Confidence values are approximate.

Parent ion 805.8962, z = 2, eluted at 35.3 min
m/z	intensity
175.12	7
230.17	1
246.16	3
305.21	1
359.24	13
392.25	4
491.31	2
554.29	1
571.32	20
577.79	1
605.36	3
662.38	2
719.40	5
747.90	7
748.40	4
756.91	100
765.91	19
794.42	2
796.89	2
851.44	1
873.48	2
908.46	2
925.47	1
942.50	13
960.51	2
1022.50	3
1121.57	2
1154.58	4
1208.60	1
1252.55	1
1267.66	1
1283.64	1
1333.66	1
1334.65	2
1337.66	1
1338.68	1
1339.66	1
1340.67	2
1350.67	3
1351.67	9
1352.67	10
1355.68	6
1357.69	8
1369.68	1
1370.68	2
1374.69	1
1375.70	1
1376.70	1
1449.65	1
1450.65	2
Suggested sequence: (+304.21)-SVNGGPGS(+79.97)PDLAR - confident
Modifications: a TMTpro tag on the N-terminus and phosphorylation on S8; Elemental formula: C58[13C]7H109N18[15N]2O25P; Calculated monoisotopic mass: 1609.7786 Da; Precursor mass error: -0.5 ppm; Intensity explained: 68%; Backbone bonds with an ion: 10 of 12; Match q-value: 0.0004; Measured neutral mass: 1609.778 Da; Order not shown by the fragments: P6-G7, P9-D10
Fragment ions:
175.12	7	y1
230.17	1	none
246.16	3	y2
305.21	1	whole tag
359.24	13	y3
392.25	4	b1
491.31	2	b2
554.29	1	y5-NH3
571.32	20	y5
577.79	1	none
605.36	3	b3
662.38	2	b4
719.40	5	b5
747.90	7	none
748.40	4	none
756.91	100	p-H3PO4^2
765.91	19	none
794.42	2	y8-H3PO4
796.89	2	p-H2O^2
851.44	1	y9-H3PO4
873.48	2	b7
908.46	2	y10-H3PO4
925.47	1	none
942.50	13	b8-H3PO4
960.51	2	none
1022.50	3	y11-H3PO4
1121.57	2	y12-H3PO4
1154.58	4	b10-H3PO4
1208.60	1	none
1252.55	1	b10
1267.66	1	b11-H3PO4
1283.64	1	none
1333.66	1	none
1334.65	2	none
1337.66	1	none
1338.68	1	none
1339.66	1	none
1340.67	2	none
1350.67	3	none
1351.67	9	none
1352.67	10	none
1355.68	6	none
1357.69	8	none
1369.68	1	none
1370.68	2	none
1374.69	1	none
1375.70	1	none
1376.70	1	none
1449.65	1	none
1450.65	2	none

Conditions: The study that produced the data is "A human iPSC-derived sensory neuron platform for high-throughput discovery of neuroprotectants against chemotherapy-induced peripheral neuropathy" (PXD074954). The material is from Homo sapiens. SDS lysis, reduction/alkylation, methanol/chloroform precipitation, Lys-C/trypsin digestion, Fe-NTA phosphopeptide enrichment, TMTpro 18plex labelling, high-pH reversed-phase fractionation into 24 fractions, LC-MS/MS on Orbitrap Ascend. Sample details: run type: fraction series; extract: Fe-NTA phosphopeptide enrichment; fraction: 21. The proteins were cleaved with trypsin. Acquisition: HCD on Orbitrap Ascend.